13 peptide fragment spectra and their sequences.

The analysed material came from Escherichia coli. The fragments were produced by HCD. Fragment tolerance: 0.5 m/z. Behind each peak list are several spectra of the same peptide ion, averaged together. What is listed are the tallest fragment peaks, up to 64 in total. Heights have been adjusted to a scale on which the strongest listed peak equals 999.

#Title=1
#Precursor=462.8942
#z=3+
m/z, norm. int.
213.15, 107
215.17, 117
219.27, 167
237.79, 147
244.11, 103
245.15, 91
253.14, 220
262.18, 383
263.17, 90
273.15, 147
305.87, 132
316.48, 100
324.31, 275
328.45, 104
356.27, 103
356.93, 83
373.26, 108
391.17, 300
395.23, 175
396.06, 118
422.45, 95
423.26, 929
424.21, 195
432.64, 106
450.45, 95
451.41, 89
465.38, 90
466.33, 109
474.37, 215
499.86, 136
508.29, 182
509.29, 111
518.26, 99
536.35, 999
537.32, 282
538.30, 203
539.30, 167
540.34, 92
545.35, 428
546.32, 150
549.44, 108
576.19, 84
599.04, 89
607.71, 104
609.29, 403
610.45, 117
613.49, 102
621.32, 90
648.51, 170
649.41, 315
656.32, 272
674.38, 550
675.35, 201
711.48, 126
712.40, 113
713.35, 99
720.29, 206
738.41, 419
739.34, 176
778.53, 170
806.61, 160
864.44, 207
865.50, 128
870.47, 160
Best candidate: HDAVLIEAM[Oxidation]ESR
Assignment confidence: confident, 99%
Monoisotopic mass: 1385.6609 Da
Intensity explained: 45%
Cleavages seen: 8 of 11
Order not shown by the fragments: H1-D2, A3-V4, S11-R12
What each peak is:
* 253.14 = b2
* 262.18 = y2
* 373.26 = y3-H2O
* 391.17 = y3
* 395.23 = a4
* 423.26 = b4
* 424.21 = b4 iso1
* 508.29 = a5
* 536.35 = b5
* 537.32 = b5 iso1
* 538.30 = y4
* 609.29 = y5
* 610.45 = y5 iso1
* 649.41 = b6
* 738.41 = y6
* 739.34 = y6 iso1
* 778.53 = b7

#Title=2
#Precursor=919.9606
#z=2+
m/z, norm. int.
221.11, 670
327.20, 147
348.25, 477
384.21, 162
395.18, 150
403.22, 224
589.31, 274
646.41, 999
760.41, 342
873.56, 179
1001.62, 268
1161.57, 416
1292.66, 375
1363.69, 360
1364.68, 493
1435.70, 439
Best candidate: GYALAAMC[Carbamidomethyl]EILGGALSGGK
Assignment confidence: fairly confident, 90%
Monoisotopic mass: 1837.9066 Da
Intensity explained: 64%
Cleavages seen: 8 of 18
Order not shown by the fragments: G1-Y2, A3-A5, E9-L11, G13-L15, S16-K19
What each peak is:
* 221.11 = b2
* 348.25 = y4
* 589.31 = y7
* 646.41 = y8
* 1001.62 = y11
* 1161.57 = y12
* 1292.66 = y13
* 1363.69 = y14

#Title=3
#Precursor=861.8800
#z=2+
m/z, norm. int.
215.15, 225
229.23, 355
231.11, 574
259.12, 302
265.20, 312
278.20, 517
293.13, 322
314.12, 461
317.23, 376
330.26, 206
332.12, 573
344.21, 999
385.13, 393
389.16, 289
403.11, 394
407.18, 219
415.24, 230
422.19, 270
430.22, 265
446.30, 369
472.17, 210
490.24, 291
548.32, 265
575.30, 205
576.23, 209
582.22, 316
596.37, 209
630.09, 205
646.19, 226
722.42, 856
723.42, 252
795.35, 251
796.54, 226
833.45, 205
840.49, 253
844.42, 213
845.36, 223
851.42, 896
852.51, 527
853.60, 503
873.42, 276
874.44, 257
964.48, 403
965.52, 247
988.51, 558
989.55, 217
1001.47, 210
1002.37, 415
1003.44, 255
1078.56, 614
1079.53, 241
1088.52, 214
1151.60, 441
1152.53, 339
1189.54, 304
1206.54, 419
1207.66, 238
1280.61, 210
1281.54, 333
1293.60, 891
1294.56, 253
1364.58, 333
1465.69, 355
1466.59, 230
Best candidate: LN[Deamidated]DVEYHESIDEMK
Assignment confidence: confident, 99%
Monoisotopic mass: 1721.7454 Da
Intensity explained: 35%
Cleavages seen: 10 of 13
Order not shown by the fragments: L1-N2, I10-D11, M13-K14
What each peak is:
* 229.23 = b2
* 278.20 = y2
* 344.21 = b3
* 389.16 = y3-H2O
* 407.18 = y3
* 415.24 = a4
* 576.23 = y9++
* 722.42 = y6
* 723.42 = y6 iso1
* 833.45 = y7-H2O
* 844.42 = a7
* 851.42 = y7
* 852.51 = y7 iso1
* 988.51 = y8
* 989.55 = y8 iso1
* 1001.47 = b8
* 1088.52 = b9
* 1151.60 = y9
* 1152.53 = y9 iso1
* 1280.61 = y10

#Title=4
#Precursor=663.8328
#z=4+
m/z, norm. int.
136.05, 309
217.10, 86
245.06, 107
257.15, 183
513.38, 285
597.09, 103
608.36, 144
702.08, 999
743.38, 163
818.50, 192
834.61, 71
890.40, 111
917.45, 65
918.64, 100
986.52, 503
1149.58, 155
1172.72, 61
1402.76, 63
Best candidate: DEIIHPLPAYTPGFDGWDDPLRK
Assignment confidence: fairly confident, 90%
Monoisotopic mass: 2651.3020 Da
Intensity explained: 88%
Cleavages seen: 7 of 22
Order not shown by the fragments: D1-E2, I3-H5, P6-L7, P8-Y10, P12-W17, P20-K23
What each peak is:
* 136.05 = immonium Y
* 217.10 = a2
* 245.06 = b2
* 257.15 = y4++
* 513.38 = y4
* 608.36 = b5
* 702.08 = y12++
* 743.38 = y6
* 818.50 = b7
* 917.45 = y16++
* 986.52 = y8 or b9
* 1149.58 = b10
* 1402.76 = y12

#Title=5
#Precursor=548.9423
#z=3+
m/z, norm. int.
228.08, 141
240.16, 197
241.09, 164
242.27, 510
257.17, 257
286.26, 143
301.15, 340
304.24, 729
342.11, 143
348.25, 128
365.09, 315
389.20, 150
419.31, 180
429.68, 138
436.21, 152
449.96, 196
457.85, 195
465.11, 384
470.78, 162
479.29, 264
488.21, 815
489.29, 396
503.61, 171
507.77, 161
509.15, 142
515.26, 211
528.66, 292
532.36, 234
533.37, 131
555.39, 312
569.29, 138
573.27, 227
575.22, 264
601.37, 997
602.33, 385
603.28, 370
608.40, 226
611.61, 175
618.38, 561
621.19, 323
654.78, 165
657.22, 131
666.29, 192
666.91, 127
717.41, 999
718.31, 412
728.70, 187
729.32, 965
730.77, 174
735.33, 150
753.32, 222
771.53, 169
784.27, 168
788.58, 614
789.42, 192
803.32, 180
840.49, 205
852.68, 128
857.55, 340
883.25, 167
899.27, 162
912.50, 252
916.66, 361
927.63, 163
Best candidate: RAEMLQQANALDER
Assignment confidence: confident, 99%
Monoisotopic mass: 1643.8050 Da
Intensity explained: 46%
Cleavages seen: 9 of 13
Order not shown by the fragments: R1-A2, E3-M4, N9-A10, E13-R14
What each peak is:
* 228.08 = b2
* 286.26 = y2-H2O
* 301.15 = b5++
* 304.24 = y2
* 419.31 = y3
* 429.68 = b7++
* 465.11 = b8++
* 488.21 = b4
* 532.36 = y4
* 601.37 = b5
* 602.33 = b5 iso1
* 717.41 = y6
* 718.31 = y6 iso1
* 729.32 = b6
* 788.58 = y7
* 789.42 = y7 iso1
* 857.55 = b7
* 916.66 = y8

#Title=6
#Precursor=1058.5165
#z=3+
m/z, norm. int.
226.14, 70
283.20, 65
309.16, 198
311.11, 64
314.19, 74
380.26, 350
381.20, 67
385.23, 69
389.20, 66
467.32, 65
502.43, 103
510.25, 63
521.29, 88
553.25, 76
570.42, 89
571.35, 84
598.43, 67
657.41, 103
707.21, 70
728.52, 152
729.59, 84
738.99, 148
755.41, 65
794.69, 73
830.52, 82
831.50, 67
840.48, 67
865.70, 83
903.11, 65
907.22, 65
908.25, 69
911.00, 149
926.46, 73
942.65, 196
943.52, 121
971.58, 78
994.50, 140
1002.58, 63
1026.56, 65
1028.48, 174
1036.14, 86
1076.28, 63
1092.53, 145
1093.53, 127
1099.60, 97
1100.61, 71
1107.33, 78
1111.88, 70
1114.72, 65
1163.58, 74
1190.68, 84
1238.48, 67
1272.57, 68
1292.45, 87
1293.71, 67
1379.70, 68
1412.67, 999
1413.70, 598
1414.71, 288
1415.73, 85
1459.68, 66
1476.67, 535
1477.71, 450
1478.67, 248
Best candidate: LATM[Oxidation]SNPVLM[Oxidation]LSPGPGVPSEAGC[Carbamidomethyl]M[Oxidation]PELLTR
Assignment confidence: fairly confident, 90%
Monoisotopic mass: 3172.5277 Da
Intensity explained: 30%
Cleavages seen: 10 of 29
Order not shown by the fragments: L1-V8, L9-S12, P13-G14, P15-V17, S19-E20, G22-M24, P25-E26, L28-R30
What each peak is:
* 389.20 = y3
* 502.43 = y4
* 728.52 = y6
* 729.59 = y6 iso1
* 738.99 = y13++
* 830.52 = b8
* 840.48 = b17-H2O++
* 865.70 = y16++
* 926.46 = b9-NH3
* 942.65 = y18++
* 1092.53 = y9
* 1093.53 = y9 iso1
* 1163.58 = y10
* 1379.70 = y12
* 1459.68 = y13-NH3
* 1476.67 = y13
* 1477.71 = y13 iso1

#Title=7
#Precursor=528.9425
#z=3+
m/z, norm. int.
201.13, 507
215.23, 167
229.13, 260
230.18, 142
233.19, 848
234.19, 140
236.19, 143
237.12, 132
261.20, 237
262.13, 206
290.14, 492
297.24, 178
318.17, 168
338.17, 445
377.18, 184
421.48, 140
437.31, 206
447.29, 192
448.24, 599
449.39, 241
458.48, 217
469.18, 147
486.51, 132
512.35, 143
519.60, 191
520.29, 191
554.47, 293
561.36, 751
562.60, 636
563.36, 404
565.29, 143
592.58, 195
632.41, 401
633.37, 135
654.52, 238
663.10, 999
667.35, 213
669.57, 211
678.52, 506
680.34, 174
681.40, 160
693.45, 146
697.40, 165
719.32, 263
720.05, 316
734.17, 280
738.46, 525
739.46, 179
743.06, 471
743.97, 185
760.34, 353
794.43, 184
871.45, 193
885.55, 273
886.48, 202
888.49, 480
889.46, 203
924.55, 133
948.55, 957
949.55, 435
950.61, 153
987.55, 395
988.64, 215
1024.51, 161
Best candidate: FLAEHVQQALASDR
Assignment confidence: confident, 99%
Monoisotopic mass: 1583.8056 Da
Intensity explained: 39%
Cleavages seen: 10 of 13
Order not shown by the fragments: A3-H5, D13-R14
What each peak is:
* 233.19 = a2
* 261.20 = b2
* 290.14 = y2
* 377.18 = y3
* 448.24 = y4
* 449.39 = y4 iso1
* 561.36 = y5
* 632.41 = y6
* 633.37 = y6 iso1
* 663.10 = y12++
* 697.40 = b6
* 719.32 = y13++
* 760.34 = y7
* 871.45 = y8-NH3
* 888.49 = y8
* 889.46 = y8 iso1
* 987.55 = y9
* 988.64 = y9 iso1
* 1024.51 = b9

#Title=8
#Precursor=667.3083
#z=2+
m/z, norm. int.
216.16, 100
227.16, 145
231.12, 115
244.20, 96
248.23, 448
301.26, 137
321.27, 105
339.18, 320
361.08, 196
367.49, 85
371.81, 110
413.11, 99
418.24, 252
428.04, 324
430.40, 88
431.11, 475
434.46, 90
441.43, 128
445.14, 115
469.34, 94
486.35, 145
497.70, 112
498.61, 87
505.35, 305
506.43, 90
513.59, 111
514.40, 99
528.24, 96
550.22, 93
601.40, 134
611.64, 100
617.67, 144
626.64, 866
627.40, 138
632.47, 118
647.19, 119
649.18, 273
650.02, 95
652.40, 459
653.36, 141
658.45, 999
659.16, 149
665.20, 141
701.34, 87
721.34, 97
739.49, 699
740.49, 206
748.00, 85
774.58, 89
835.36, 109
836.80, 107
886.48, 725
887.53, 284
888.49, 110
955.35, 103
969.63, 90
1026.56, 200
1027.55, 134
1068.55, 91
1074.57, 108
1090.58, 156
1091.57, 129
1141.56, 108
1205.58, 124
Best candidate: QN[Deamidated]GM[Oxidation]FSFSGLTK
Assignment confidence: confident, 99%
Monoisotopic mass: 1332.6020 Da
Intensity explained: 51%
Cleavages seen: 9 of 11
Order not shown by the fragments: G9-L10, T11-K12
What each peak is:
* 216.16 = a2
* 227.16 = b2-NH3
* 244.20 = b2
* 248.23 = y2
* 301.26 = b3
* 418.24 = y4
* 431.11 = b4-NH3
* 505.35 = y5
* 506.43 = y5 iso1
* 652.40 = y6
* 653.36 = y6 iso1
* 658.45 = precursor-H2O++
* 665.20 = b6-NH3
* 739.49 = y7
* 740.49 = y7 iso1
* 886.48 = y8
* 887.53 = y8 iso1
* 955.35 = b9-H2O
* 1068.55 = b10-H2O
* 1090.58 = y10
* 1091.57 = y10 iso1
* 1205.58 = y11

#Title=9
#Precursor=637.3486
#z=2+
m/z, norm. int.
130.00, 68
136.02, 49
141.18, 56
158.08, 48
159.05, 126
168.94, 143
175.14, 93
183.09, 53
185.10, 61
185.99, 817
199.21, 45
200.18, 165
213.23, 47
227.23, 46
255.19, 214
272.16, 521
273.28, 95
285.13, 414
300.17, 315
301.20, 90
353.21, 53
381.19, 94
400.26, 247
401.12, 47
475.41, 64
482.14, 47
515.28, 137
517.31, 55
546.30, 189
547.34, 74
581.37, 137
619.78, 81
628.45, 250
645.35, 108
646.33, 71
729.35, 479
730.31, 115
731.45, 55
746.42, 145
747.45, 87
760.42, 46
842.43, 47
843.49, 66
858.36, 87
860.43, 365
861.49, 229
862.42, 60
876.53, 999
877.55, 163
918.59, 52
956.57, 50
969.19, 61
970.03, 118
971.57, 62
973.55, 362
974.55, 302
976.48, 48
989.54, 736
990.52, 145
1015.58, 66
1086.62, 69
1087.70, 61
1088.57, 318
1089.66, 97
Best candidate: GQVLFTIDQPR
Assignment confidence: confident, 99%
Monoisotopic mass: 1272.6826 Da
Intensity explained: 57%
Cleavages seen: 9 of 10
Order not shown by the fragments: G1-Q2
What each peak is:
* 168.94 = b2-NH3
* 175.14 = y1
* 185.99 = b2
* 255.19 = y2-NH3
* 272.16 = y2
* 285.13 = b3
* 381.19 = b4-NH3
* 400.26 = y3
* 401.12 = y3 iso1
* 515.28 = y4
* 517.31 = a5
* 646.33 = b6
* 729.35 = y6
* 730.31 = y6 iso1
* 858.36 = y7-H2O
* 876.53 = y7
* 877.55 = y7 iso1
* 971.57 = y8-H2O
* 989.54 = y8
* 990.52 = y8 iso1
* 1088.57 = y9
* 1089.66 = y9 iso1

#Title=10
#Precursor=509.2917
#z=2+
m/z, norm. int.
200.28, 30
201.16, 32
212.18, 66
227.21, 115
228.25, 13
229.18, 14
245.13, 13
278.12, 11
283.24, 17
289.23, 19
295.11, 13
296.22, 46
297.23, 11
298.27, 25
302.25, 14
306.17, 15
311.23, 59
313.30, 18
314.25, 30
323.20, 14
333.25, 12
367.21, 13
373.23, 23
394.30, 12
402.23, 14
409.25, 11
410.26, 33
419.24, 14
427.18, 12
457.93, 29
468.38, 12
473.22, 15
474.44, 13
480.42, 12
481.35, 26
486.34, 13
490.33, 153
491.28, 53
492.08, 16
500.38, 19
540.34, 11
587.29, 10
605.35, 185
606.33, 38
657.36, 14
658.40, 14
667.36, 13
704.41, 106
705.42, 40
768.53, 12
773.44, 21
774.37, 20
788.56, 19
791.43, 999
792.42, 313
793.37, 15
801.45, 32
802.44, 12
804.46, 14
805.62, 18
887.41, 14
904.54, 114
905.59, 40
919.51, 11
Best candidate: LLSVDALMR
Assignment confidence: confident, 99%
Monoisotopic mass: 1016.5689 Da
Intensity explained: 71%
Cleavages seen: 5 of 8
Order not shown by the fragments: A6-R9
What each peak is:
* 227.21 = b2
* 296.22 = b3-H2O
* 314.25 = b3
* 490.33 = y4
* 491.28 = y4 iso1
* 605.35 = y5
* 606.33 = y5 iso1
* 704.41 = y6
* 705.42 = y6 iso1
* 773.44 = y7-H2O
* 791.43 = y7
* 792.42 = y7 iso1
* 904.54 = y8
* 905.59 = y8 iso1

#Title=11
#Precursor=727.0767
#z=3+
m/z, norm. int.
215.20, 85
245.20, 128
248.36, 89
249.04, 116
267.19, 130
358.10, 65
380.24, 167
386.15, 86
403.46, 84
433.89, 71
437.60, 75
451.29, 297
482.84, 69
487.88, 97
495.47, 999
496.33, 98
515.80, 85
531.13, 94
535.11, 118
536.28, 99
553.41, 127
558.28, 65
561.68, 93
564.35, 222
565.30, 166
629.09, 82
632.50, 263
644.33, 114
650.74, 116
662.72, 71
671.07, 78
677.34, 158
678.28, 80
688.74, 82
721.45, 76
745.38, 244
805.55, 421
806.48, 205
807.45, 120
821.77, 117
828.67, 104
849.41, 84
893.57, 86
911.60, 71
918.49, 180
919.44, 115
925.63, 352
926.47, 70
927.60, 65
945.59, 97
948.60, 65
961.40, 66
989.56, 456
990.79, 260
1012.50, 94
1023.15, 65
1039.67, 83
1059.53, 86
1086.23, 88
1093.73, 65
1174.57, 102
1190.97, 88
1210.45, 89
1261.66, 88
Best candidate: EHLAILQLTGNPM[Oxidation]LTVALTK
Assignment confidence: confident, 99%
Monoisotopic mass: 2178.2082 Da
Intensity explained: 51%
Cleavages seen: 12 of 19
Order not shown by the fragments: E1-H2, T9-N11, T15-L18, T19-K20
What each peak is:
* 248.36 = y2
* 249.04 = b2-H2O
* 267.19 = b2
* 380.24 = b3
* 403.46 = b7++
* 451.29 = b4
* 495.47 = y9++
* 564.35 = b5
* 632.50 = y6
* 644.33 = b12++
* 677.34 = b6
* 678.28 = b6 iso1
* 721.45 = precursor-H2O+++
* 745.38 = y7
* 805.55 = b7
* 806.48 = b7 iso1
* 918.49 = b8
* 919.44 = b8 iso1
* 989.56 = y9
* 1261.66 = y12

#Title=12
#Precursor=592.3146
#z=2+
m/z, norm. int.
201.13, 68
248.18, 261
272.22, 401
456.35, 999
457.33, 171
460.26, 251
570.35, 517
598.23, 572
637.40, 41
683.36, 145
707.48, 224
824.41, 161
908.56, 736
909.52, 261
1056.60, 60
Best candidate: QFSDHIIAPR
Assignment confidence: fairly confident, 90%
Monoisotopic mass: 1182.6146 Da
Intensity explained: 78%
Cleavages seen: 3 of 9
Order not shown by the fragments: Q1-F2, S3-I6, I7-A8, P9-R10
What each peak is:
* 248.18 = a2
* 272.22 = y2
* 456.35 = y4
* 457.33 = y4 iso1
* 460.26 = b4-H2O
* 598.23 = b5-NH3
* 824.41 = b7-NH3
* 908.56 = y8
* 909.52 = y8 iso1

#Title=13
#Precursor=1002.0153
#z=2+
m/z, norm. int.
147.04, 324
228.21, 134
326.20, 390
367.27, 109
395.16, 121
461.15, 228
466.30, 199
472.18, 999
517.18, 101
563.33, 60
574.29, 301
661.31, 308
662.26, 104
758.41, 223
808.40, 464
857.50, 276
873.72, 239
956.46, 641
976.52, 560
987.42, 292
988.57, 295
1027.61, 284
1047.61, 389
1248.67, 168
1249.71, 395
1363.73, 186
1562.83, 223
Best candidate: FGQGEAAPVVAPAPAPAPEVQ
Assignment confidence: fairly confident, 90%
Monoisotopic mass: 2002.0160 Da
Intensity explained: 61%
Cleavages seen: 9 of 20
Order not shown by the fragments: F1-A7, P12-A13, P14-A15, P16-A17, P18-V20
What each peak is:
* 147.04 = y1
* 228.21 = y2-H2O
* 472.18 = y4
* 661.31 = b7
* 662.26 = b7 iso1
* 758.41 = b8
* 808.40 = y8
* 857.50 = b9
* 956.46 = b10
* 976.52 = y10
* 1027.61 = b11
* 1047.61 = y11
* 1363.73 = b15